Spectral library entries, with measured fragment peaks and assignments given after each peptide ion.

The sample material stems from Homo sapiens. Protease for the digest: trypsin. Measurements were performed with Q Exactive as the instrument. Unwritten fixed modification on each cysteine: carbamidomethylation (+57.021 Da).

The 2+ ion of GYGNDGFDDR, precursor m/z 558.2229
-----
101.071|0.05
102.056|0.04
110.071|0.07
120.081|0.08 immonium F
127.050|0.05
129.102|0.27
130.086|0.06
132.082|0.08
136.076|0.76 immonium Y
147.113|0.12
157.134|0.06
159.092|0.05
161.038|0.04
170.093|0.05
172.072|0.05 int GN
175.119|0.32 y1+
181.061|0.05
187.086|0.15
193.097|1.00 a2+
221.092|0.20 b2+
230.129|0.16
243.109|0.05
258.124|0.11
272.172|0.28
275.208|0.04
280.043|0.05
290.146|0.40 y2+
292.166|0.05
347.136|0.05
405.173|0.13 y3+
552.240|0.07 y4+
566.279|0.04
609.263|0.37 y5+
724.290|0.16 y6+
730.375|0.04
838.322|0.08
859.419|0.17
874.474|0.10
878.328|0.11 y8-NH3+
895.353|0.40 y8+
-----
Match confidence: confident, 99%